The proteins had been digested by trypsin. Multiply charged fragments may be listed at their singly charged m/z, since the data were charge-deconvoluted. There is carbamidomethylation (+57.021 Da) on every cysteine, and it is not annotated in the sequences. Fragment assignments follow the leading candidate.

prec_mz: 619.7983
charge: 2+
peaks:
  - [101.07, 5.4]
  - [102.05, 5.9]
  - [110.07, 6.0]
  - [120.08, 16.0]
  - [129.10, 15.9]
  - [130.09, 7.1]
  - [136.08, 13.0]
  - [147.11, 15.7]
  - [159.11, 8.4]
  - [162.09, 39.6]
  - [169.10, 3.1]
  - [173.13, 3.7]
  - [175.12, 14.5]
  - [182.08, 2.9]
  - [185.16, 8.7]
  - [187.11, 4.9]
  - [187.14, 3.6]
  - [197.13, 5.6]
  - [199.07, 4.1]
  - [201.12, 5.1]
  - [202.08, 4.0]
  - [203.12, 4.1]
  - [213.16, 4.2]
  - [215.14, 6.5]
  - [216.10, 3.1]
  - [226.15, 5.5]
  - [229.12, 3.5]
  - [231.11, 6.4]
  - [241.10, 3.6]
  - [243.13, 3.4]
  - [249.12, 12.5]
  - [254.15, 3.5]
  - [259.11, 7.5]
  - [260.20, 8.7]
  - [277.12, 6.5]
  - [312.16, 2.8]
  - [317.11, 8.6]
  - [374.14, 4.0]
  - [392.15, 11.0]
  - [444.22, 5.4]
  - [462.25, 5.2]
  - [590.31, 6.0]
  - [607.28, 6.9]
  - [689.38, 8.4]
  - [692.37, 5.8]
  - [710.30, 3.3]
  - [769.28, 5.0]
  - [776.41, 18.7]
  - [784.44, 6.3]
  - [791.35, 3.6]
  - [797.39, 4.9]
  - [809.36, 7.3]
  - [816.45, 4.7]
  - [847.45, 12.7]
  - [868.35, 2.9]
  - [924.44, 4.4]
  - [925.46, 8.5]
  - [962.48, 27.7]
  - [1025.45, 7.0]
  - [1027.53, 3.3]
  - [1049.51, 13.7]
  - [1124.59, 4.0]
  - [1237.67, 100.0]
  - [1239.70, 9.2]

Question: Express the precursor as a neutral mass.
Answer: 1237.582 Da, i.e. (m/z − 1.00728) × 2.

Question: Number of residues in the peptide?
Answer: 11 residues.

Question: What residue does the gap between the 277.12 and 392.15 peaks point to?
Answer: The interval measures 115.03 and matches aspartate (D), residue mass 115.03.

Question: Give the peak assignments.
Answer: {"147.11": "y1 +K", "260.20": "y2 +I", "462.25": "y4 +SD", "590.31": "y5 +Q", "689.38": "y6 +V", "776.41": "y7 +S", "847.45": "y8 +A", "962.48": "y9 +D", "1049.51": "y10 +S", "277.12": "b2 +(ac)-FS", "392.15": "b3 +D", "129.10": "y1-18", "130.09": "y1-17", "259.11": "b2-18", "374.14": "b3-18", "162.09": "a1", "249.12": "a2", "101.07": "Imm-Q", "120.08": "Imm-F"}

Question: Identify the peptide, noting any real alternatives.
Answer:
1. (ac)-FSDASVQSDIK 85%
2. anything else 15%